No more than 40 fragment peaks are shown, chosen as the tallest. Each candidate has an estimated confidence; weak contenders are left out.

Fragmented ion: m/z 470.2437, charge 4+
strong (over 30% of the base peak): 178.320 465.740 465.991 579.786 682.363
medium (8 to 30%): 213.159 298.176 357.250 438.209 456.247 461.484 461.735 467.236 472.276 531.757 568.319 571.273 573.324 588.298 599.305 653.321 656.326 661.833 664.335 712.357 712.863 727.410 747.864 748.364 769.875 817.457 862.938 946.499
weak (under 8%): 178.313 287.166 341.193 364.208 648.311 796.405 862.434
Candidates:
- HSVNINNHELFTDLPK 99%
Modified residues: none
Chemical formula: C83H128N24O26
Theoretical neutral mass: 1876.9432 Da
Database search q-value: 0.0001
Precursor neutral mass: 1876.946 Da
Order not shown by the fragments: S2-V3, L14-K16
Marked peaks:
465.740  prec-H2O++++
465.991  prec-NH3++++
579.786  b(10)++
682.363  c(6)
769.875  c(13)++
588.298  c(10)++
599.305  z(10)++
661.833  c(11)++
467.236  c(8)++
531.757  c(9)++
573.324  y(5)
664.335  y(11)++
653.321  b(11)++
656.326  z(11)++
438.209  b(4)
712.863  z(12)++
712.357  c(12)++
568.319  c(5)
817.457  z(7)
571.273  b(10)-NH3++
472.276  y(4)
946.499  z(8)
357.250  y(3)
862.938  z(15)++
287.166  y(5)++
341.193  c(3)
648.311  b(6)-NH3
862.434  y(15)-NH3++
796.405  c(7)

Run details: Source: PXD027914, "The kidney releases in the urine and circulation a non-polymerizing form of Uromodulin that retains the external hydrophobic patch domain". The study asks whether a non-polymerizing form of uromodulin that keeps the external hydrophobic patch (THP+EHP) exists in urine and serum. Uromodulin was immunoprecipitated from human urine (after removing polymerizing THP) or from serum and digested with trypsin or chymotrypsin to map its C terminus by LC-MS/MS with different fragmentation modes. Experimental condition: organism: Homo sapiens; method: Orbitrap Fusion Lumos, trypsin digest, EThcD. The digesting enzyme was trypsin. The fragments were produced by EThcD.